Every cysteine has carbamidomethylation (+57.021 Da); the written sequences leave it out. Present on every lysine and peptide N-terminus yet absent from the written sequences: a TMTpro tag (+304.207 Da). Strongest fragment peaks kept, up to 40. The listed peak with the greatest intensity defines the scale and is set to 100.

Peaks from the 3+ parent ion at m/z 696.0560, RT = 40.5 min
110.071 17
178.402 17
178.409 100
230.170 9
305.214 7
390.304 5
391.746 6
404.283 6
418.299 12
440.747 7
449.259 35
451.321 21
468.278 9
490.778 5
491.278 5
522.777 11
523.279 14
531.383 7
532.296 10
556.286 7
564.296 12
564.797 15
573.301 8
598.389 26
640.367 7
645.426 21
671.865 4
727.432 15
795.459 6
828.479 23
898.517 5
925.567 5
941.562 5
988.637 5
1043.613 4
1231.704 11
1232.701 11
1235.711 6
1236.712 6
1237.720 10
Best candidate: ILNHDM[Oxidation]TLTEFK
Reliability: very strong, 99%
Calculated mass: 2085.1426 Da | Precursor mass error: +1.7 ppm | Share of listed intensity explained: 52% | Backbone bonds with an ion: 11 of 11 | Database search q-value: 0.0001 | Source protein: Heme A synthase COX15 (COX15, Q7KZN9) | Position in protein: 132-143 | Protein's organism: Homo sapiens
What each peak is:
449.26  b5(2+)
598.39  y2
828.48  y4
451.32  y1
645.43  b3
110.07  H immonium
727.43  y3
564.80  b7-H2O(2+) iso1
523.28  b6(2+) iso1
564.30  b7-H2O(2+)
418.30  b1
522.78  b6(2+)
573.30  b7(2+)
440.75  b5-NH3(2+)
305.21  intact tag
531.38  b2
391.75  b4(2+)
941.56  y5
390.30  a1

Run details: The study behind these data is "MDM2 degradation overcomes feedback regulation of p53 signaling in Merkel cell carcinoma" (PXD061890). Origin (species): Homo sapiens. The study tests whether degrading MDM2 (KTX-049, KT-253) activates p53 more potently than inhibiting it (DS-3032) in Merkel cell carcinoma. In this dataset, virus-positive MCC cell lines MKL-1 and WaGa were treated in triplicate with DMSO, KTX-049 or DS-3032 for 1 or 24 h. Their proteomes were profiled by TMT multiplexing, with each run being one fraction of a cell-line plex. Protein digestion was performed with trypsin. Setup: Orbitrap Fusion Lumos, HCD.